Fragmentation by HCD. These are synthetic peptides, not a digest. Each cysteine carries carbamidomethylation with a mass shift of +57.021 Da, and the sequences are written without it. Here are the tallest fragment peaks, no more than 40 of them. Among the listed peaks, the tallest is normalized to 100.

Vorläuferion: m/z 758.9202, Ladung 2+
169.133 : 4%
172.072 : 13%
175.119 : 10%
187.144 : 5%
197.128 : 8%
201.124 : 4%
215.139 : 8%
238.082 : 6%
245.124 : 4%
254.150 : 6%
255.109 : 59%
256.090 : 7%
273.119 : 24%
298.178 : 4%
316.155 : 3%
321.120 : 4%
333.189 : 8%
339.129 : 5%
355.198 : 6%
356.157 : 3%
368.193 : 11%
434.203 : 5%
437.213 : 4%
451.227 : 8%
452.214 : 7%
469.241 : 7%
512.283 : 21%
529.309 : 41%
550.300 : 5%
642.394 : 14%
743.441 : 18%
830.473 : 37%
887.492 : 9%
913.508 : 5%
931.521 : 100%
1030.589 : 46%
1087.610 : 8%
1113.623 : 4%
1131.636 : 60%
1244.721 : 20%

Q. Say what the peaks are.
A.
169.133	PV-CO internal
172.072	b2
175.119	y1
187.144	TL-CO internal
197.128	PV internal
201.124	TV internal
215.139	TL internal
245.124	a3
254.150	PVG internal
255.109	b3-H2O
256.090	b3-NH3
273.119	b3
333.189	y3
355.198	PVGT internal
368.193	b4-H2O
469.241	b5-H2O
512.283	y5-NH3
529.309	y5
642.394	y6
743.441	y7
830.473	y8
913.508	y9-H2O
931.521	y9
1030.589	y10
1113.623	y11-H2O
1131.636	y11
1244.721	y12

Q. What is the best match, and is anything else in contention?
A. NGTLTVTSTLPVGTR
Conf.: 0.99

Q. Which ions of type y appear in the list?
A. y1, y3, y5, y6, y7, y8, y9, y10, y11 and y12.